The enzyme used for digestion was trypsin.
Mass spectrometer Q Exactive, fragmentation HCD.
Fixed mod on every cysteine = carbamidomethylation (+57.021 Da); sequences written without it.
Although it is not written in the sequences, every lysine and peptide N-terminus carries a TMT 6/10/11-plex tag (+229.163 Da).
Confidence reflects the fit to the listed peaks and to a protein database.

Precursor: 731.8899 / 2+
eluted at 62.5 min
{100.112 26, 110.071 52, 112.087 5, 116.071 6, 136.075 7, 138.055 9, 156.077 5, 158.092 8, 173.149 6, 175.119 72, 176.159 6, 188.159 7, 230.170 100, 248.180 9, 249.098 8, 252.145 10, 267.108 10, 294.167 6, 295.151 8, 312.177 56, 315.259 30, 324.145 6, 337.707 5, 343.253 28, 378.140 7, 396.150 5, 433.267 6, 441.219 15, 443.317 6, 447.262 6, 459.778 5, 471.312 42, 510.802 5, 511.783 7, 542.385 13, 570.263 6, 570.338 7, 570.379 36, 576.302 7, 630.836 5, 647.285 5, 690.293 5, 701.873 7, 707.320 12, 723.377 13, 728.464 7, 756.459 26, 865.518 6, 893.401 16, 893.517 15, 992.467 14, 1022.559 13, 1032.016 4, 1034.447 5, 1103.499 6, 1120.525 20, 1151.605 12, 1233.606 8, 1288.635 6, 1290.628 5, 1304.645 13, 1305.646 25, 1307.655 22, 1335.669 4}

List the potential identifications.
IQVWHEEHR (0.99)

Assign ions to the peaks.
| m/z | ion |
|---|---|
| 110.071 | Imm-H |
| 112.087 | Imm-R-NH3 |
| 158.092 | y1-NH3 |
| 175.119 | y1 |
| 230.170 | tag ion |
| 249.098 | internal-HE-H2O |
| 267.108 | internal-HE |
| 294.167 | y2-H2O |
| 295.151 | y2-NH3 |
| 312.177 | y2 |
| 315.259 | a1 |
| 324.145 | internal-WH |
| 343.253 | b1 |
| 378.140 | internal-HEE-H2O |
| 396.150 | internal-HEE |
| 441.219 | y3 |
| 443.317 | a2 |
| 447.262 | b5++ |
| 471.312 | b2 |
| 511.783 | b6++ |
| 542.385 | a3 |
| 570.263 | y4 |
| 570.379 | b3 |
| 576.302 | b7++ |
| 690.293 | y5-NH3 |
| 707.320 | y5 |
| 723.377 | prec-NH3++ |
| 728.464 | a4 |
| 756.459 | b4 |
| 865.518 | a5 |
| 893.401 | y6 |
| 893.517 | b5 |
| 992.467 | y7 |
| 1022.559 | b6 |
| 1103.499 | y8-NH3 |
| 1120.525 | y8 |
| 1151.605 | b7 |

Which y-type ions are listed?
y1, y2, y3, y4, y5, y6, y7 and y8.

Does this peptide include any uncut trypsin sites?
Zero missed sites.

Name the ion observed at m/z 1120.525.
Ion y8 is the peak at m/z 1120.525: the last 8 residues (QVWHEEHR), charge 1+.